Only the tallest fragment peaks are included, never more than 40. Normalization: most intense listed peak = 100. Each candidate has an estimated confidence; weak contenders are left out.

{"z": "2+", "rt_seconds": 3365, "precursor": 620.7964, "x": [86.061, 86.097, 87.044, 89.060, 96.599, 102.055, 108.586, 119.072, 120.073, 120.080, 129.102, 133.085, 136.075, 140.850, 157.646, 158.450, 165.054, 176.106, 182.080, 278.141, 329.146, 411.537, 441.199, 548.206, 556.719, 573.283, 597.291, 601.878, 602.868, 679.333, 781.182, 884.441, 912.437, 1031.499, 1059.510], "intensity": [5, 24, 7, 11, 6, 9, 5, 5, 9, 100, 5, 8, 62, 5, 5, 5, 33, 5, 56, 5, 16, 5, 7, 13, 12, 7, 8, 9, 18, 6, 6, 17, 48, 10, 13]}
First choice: [-17.0265]-QLDTRVSEFY, probability 90%
Mods: cyclisation to pyroglutamate on the N-terminus
Molecular formula: C56H81N13O19
Precursor mass error: +0.9 ppm
Matched intensity: 66%
Protein: Probable bifunctional dTTP/UTP pyrophosphatase/methyltransferase protein (ASMTL, O95671)
Organism: Homo sapiens
Order taken from the database: Q1-T4, V6-E8
Peaks accounted for: 120.080: imm. F, 136.075: imm. Y, 182.080: y1, 912.437: b8, 86.097: imm. L/I, 884.441: a8, 329.146: y2, 1059.510: b9, 1031.499: a9, 102.055: imm. E, 597.291: b5, 441.199: b4, 679.333: b6-NH3

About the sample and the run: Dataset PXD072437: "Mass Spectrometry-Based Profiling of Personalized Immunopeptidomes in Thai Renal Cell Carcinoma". Taxonomy: Homo sapiens. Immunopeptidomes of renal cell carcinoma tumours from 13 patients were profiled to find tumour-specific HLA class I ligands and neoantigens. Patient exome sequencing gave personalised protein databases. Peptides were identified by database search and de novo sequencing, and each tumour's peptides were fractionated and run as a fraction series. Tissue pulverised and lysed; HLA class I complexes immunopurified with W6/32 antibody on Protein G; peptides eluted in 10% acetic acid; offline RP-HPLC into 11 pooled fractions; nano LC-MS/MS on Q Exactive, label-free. Sample details: material: kidney tumour tissue; clinical group: renal cell carcinoma; extract: HLA class I immunopeptides (W6/32 immunoprecipitation); fraction: 5. The analysis was done without digesting the sample with a protease. These spectra were measured on Q Exactive HF.